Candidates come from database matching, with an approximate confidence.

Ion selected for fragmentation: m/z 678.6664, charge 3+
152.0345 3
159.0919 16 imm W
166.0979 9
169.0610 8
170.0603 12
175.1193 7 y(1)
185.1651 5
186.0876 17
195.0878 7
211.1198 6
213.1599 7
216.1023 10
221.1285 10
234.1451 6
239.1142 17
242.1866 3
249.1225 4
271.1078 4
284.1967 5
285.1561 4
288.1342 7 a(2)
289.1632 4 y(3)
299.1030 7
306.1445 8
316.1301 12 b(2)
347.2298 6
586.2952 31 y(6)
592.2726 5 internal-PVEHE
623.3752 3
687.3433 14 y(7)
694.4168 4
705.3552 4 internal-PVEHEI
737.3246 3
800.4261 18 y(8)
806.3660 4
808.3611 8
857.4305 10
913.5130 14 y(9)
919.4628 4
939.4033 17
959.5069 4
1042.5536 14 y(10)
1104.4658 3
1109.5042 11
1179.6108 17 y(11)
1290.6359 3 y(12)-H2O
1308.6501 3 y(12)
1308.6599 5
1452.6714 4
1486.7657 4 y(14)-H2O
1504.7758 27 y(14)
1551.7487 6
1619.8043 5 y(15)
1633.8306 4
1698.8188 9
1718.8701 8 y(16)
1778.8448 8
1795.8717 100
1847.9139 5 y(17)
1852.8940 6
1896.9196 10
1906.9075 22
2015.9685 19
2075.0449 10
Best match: WEVDPVEHEILTPAEGGR - almost certain, 99%
Mods: none
Formula: C90H136N24O30
Monoisotopic mass: 2032.9854 Da
Mass error: -4.0 ppm
Intensity explained: 34%
Bond coverage: 13 of 17
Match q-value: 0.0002
Protein: Kynurenine formamidase (kynB, A0ABY3YT93)
Location: 15-32
Organism: Streptomyces rimosus
Neutral mass: 2032.977 Da

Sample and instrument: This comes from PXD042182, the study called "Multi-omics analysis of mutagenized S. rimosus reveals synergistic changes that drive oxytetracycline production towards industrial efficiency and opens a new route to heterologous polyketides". The sample originates from Streptomyces rimosus subsp. rimosus. Conditions of this sample: material: cells. Proteins were cut into peptides with trypsin. Acquired on Q Exactive HF. The peak lists were processed by MaxQuant, which moves fragments of known charge to their 1+ m/z.